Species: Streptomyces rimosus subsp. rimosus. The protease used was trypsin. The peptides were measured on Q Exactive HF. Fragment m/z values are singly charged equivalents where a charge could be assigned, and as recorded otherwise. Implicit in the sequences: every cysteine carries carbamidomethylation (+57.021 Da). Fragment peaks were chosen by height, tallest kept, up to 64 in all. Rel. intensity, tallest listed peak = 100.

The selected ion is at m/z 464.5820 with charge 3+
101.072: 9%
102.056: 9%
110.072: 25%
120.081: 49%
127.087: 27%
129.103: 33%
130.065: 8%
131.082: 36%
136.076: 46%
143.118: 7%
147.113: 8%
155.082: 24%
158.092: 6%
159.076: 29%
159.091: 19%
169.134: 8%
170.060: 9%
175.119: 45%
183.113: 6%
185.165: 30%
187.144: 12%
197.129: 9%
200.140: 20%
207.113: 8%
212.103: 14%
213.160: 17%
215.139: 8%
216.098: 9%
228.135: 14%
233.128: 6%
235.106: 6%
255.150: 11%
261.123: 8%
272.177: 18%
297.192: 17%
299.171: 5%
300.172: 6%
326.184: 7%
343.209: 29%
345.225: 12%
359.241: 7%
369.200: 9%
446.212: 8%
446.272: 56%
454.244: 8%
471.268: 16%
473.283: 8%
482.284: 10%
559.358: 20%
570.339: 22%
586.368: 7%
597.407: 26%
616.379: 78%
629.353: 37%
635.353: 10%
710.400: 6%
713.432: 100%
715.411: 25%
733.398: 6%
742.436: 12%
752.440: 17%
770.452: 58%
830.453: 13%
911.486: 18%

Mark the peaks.
136.076 → Y immonium
175.119 → y1
185.165 → a2
343.209 → y3
570.339 → y5
213.160 → b2
471.268 → y4
830.453 → y7
101.072 → Q immonium
454.244 → y4-NH3
326.184 → y3-NH3
158.092 → y1-NH3
733.398 → y6

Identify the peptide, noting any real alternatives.
1. IVAYDPYVQPAR (0.99)

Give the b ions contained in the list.
b2.

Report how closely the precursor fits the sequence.
Computed m/z 464.5821, giving -0.2 ppm error.

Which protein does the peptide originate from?
D-3-phosphoglycerate dehydrogenase (serA1, A0ABY3YXS1), residues 168 to 179.